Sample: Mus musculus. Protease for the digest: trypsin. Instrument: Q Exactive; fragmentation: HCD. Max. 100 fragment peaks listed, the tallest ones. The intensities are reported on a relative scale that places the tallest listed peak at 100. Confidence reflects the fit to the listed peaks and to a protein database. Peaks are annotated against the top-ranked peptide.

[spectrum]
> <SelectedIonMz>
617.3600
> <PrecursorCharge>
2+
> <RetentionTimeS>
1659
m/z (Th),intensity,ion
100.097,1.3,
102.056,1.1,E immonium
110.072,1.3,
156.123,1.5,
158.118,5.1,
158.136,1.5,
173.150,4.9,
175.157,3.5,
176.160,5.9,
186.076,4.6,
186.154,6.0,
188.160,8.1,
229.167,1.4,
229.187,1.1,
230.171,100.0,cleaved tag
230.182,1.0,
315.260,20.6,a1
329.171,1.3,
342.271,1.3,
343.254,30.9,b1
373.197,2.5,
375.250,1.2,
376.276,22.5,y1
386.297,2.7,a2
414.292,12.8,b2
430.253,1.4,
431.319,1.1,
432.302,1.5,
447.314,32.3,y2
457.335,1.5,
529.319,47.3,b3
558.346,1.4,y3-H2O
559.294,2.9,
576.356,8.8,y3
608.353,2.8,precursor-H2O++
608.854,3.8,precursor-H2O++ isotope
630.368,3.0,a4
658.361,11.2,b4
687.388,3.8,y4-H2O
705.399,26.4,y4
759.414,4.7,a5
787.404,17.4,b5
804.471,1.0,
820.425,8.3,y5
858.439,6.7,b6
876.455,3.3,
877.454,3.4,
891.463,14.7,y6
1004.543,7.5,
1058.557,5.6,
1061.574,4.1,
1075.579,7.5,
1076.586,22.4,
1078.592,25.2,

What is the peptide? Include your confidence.
[TMT6plex]-IADEEAK[TMT6plex] [very high, 99%]

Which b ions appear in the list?
b1, b2, b3, b4, b5 and b6.

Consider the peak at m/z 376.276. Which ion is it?
m/z 376.276 is due to y1, that is, the last residue (K), charge 1+.